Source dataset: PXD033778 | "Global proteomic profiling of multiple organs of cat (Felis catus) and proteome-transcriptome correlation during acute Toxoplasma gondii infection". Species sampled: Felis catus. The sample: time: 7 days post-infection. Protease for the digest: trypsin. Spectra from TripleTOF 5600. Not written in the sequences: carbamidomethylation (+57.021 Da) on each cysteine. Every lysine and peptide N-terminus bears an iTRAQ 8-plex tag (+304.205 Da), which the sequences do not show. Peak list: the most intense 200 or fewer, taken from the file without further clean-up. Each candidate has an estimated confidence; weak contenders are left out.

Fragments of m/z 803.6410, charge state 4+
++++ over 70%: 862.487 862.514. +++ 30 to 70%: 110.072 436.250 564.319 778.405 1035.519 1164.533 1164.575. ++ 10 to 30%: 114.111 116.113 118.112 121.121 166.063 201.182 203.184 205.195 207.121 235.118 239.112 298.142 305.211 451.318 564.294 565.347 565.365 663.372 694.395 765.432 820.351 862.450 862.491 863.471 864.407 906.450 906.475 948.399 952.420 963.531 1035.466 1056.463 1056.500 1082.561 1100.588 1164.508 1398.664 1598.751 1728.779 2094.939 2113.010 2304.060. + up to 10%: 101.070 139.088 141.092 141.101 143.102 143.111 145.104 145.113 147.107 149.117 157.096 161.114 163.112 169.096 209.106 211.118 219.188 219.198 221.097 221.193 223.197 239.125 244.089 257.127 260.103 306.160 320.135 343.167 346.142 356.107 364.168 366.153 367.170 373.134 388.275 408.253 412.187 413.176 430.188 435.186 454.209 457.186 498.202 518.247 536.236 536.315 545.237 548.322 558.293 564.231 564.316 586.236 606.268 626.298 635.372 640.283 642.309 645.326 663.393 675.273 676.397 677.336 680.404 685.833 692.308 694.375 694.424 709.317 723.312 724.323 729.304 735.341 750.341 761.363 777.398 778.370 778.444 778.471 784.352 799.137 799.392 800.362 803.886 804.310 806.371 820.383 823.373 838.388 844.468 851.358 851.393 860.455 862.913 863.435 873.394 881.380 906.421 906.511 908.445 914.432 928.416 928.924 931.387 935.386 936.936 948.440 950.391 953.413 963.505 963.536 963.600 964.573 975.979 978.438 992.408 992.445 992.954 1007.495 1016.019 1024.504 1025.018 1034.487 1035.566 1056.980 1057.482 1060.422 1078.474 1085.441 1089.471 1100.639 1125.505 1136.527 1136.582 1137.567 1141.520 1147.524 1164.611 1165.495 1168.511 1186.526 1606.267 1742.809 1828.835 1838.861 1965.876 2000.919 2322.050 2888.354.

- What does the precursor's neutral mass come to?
  Computed: 3210.535 Da. Method: (m/z − 1.00728) × 4.

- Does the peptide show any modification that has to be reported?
  No, none to report.

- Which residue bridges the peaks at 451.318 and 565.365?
  Spacing 114.047 -> asparagine (N), residue mass 114.043.

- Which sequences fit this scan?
  1. MQVDQEEPHAEEQQQHTPAENK (99%)

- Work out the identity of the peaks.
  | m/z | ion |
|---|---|
| 778.405 | b4 |
| 1164.533 | b7 |
| 110.072 | immonium H |
| 1035.519 | b6 |
| 436.250 | b1 |
| 121.121 | reporter |
| 114.111 | reporter |
| 116.113 | reporter |
| 663.372 | b3 |
| 118.112 | reporter |
| 451.318 | y1 |
| 1398.664 | b9 |
| 1056.500 | b15++ |
| 864.407 | b12++ |
| 565.365 | y2 |
| 1598.751 | b11 |
| 963.531 | y6 |
| 765.432 | y4 |
| 906.475 | b5 |
| 694.395 | y3 |
| 862.491 | y5 |
| 305.211 | whole tag |
| 1100.588 | y7 |
| 2094.939 | b15-NH3 |
| 735.341 | b10++ |
| 928.924 | b13++ iso1 |
| 1965.876 | b14-H2O |
| 844.468 | y5-H2O |
| 1606.267 | parent++ |
| 928.416 | b13++ |
| 408.253 | a1 |
| 992.954 | b14++ iso1 |
| 1024.504 | y15++ |
| 992.445 | b14++ |
| 761.363 | b4-NH3 |
| 564.316 | b2 |
| 799.137 | parent-H2O++++ |
| 862.913 | y12-H2O++ |
| 373.134 | internal-DQE |
| 750.341 | b16+++ |
| 101.070 | immonium Q |
| 863.435 | y12-NH3++ |
| 635.372 | a3 |
| 676.397 | y3-H2O |
| 799.392 | parent-NH3++++ |
| 536.315 | a2 |
| 975.979 | y14++ |
| 1147.524 | b7-NH3 |
| 367.170 | internal-QHT |
| 548.322 | y2-NH3 |

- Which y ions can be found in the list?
  y1, y2, y3, y4, y5, y6, y7, y14 and y15.